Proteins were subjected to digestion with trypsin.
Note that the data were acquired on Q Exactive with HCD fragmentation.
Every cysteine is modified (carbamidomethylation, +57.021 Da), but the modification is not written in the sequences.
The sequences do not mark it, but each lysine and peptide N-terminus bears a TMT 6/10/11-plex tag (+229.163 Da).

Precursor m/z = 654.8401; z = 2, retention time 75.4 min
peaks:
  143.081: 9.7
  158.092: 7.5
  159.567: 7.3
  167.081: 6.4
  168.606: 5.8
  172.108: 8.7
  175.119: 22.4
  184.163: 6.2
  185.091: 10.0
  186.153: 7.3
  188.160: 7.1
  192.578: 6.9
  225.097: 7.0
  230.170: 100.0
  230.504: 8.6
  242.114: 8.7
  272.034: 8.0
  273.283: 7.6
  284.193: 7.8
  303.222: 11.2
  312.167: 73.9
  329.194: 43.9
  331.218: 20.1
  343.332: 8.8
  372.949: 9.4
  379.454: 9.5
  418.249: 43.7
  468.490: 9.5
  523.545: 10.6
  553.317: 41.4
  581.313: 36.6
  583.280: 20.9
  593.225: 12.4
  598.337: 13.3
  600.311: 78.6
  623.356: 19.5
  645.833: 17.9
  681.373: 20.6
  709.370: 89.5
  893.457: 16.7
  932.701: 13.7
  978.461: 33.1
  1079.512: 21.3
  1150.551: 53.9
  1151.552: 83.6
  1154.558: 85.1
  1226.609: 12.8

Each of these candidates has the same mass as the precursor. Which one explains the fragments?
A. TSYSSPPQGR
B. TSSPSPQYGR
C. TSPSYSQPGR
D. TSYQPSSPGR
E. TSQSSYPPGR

TSYQPSSPGR, labeled D. Matched b and y ions per candidate: 5 for A, 4 for B, 5 for C, 9 for D and 5 for E.

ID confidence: very strong, 99%
Fragment matches:
158.092 → y1-NH3
167.081 → int(PS-H2O)
175.119 → y1
185.091 → int(PS)
230.170 → whole tag
242.114 → int(SPG)
303.222 → a1
312.167 → y3-NH3
329.194 → y3
331.218 → b1
418.249 → b2
553.317 → a3
581.313 → b3
583.280 → y6-NH3
600.311 → y6
645.833 → prec-H2O(2+)
681.373 → a4
709.370 → b4
893.457 → b6
978.461 → y9